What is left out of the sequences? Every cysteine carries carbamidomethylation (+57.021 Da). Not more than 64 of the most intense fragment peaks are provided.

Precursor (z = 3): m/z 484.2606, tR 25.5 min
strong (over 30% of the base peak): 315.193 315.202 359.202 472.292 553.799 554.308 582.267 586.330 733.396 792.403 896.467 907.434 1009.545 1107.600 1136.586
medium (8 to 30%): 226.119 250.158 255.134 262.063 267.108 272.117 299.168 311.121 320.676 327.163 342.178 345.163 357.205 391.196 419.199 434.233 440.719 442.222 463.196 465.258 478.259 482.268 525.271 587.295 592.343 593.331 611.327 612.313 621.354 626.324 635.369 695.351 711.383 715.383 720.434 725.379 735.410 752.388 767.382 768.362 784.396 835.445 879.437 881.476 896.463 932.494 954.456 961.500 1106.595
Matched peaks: 315.202 y3, 327.163 b3-H2O, 442.222 b4, 478.259 precursor-H2O^3, 553.799 y9^2, 582.267 internal YFRD, 586.330 y5, 715.383 y6-H2O, 733.396 y6, 792.403 internal PLYFRD, 879.437 y7-NH3, 896.463 y7, 1009.545 y8, 1106.595 y9, 1136.586 b9
Assignment: TKDPLYFRDPAK
How sure: 99%
Mods: none | Formula: C67H103N17O19 | Monoisotopic mass: 1449.7616 Da | Precursor mass error: -1.1 ppm | Explained intensity: 39% | Backbone bonds with an ion: 6 of 11 | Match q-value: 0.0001 | Protein match: Very-long-chain acyl-CoA synthetase (CCNA_02384, A0A0H3CAI6) | Position in protein: 565-576 | Organism: Caulobacter vibrioides

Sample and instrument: The material is from Caulobacter vibrioides NA1000. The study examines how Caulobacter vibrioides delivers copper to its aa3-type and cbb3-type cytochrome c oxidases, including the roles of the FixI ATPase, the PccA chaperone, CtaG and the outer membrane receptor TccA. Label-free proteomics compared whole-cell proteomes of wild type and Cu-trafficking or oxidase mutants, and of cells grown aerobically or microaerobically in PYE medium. Sample conditions: strain: NA1000; material: whole cells. The protease used was trypsin. These spectra were measured on timsTOF Pro.